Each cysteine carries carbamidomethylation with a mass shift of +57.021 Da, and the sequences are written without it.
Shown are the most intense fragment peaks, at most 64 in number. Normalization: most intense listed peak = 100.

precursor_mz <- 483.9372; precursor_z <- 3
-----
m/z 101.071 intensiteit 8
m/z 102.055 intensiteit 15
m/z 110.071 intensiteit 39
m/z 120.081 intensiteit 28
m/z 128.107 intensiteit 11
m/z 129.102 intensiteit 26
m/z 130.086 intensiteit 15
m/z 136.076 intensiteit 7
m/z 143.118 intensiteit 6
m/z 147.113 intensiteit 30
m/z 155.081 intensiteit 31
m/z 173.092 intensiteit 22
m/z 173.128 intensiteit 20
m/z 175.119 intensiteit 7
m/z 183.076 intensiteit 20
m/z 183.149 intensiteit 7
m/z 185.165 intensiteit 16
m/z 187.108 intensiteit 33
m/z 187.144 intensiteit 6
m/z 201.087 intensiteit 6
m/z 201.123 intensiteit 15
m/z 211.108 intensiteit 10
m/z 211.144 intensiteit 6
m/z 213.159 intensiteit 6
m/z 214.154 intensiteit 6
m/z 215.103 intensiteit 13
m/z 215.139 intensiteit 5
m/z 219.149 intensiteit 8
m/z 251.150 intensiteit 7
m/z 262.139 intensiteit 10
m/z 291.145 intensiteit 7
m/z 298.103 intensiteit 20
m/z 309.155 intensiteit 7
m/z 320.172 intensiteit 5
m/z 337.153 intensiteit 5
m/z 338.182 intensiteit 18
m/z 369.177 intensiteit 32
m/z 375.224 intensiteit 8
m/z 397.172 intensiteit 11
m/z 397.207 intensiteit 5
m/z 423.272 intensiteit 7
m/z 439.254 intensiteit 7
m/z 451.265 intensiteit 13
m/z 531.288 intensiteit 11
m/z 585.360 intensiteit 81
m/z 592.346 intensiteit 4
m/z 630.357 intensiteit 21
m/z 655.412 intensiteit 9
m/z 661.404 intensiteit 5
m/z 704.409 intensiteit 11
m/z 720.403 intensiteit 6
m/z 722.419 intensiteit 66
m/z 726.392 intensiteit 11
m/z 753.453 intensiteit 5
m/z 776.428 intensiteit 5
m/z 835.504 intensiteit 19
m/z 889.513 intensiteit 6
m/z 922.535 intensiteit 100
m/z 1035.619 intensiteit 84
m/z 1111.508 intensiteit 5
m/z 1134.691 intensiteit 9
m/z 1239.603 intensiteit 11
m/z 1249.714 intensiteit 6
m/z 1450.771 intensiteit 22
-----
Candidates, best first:
- EADVISLHPILDK | near certain
Theoretical neutral mass: 1448.7875 Da
Interpreted peaks:
* 102.055 = a1+
* 110.071 = imm H
* 129.102 = y1-H2O+
* 130.086 = y1-NH3+
* 147.113 = y1+
* 173.092 = a2+
* 173.128 = int IS-CO
* 183.076 = b2-H2O+
* 183.149 = int PI-CO
* 185.165 = int VI-CO
* 187.108 = int DV-CO
* 201.087 = b2+
* 201.123 = int IS
* 211.144 = int PI
* 213.159 = int VI
* 215.103 = int DV
* 251.150 = int LH
* 262.139 = y2+
* 298.103 = b3-H2O+
* 320.172 = int SLH-H2O
* 338.182 = int SLH
* 375.224 = y3+
* 397.172 = b4-H2O+
* 439.254 = int PILD
* 451.265 = int ISLH
* 585.360 = y5+
* 704.409 = y6-H2O+
* 722.419 = y6+
* 835.504 = y7+
* 922.535 = y8+
* 1035.619 = y9+
* 1134.691 = y10+
* 1249.714 = y11+

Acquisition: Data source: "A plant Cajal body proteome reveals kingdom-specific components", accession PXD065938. The sample was taken from Nicotiana benthamiana. Formaldehyde-fixed leaves; FANS then FAPS of CoilinA-GFP particles, ultracentrifugation; or TurboID biotin labelling with streptavidin enrichment. SDS-PAGE in-gel digestion, C18 StageTips; nanoLC-MS/MS on Exploris 480 (top20 HCD) or Q Exactive HF (top7). Conditions of this sample: material: leaf nuclear fractions and isolated Cajal bodies; extract: fluorescence-activated sorted nuclei and particles, crosslink reversed; method: label-free, Orbitrap Exploris 480, top20 HCD; pooled peak list. The sample was digested using trypsin. Fragment m/z values are singly charged equivalents where a charge could be assigned, and as recorded otherwise.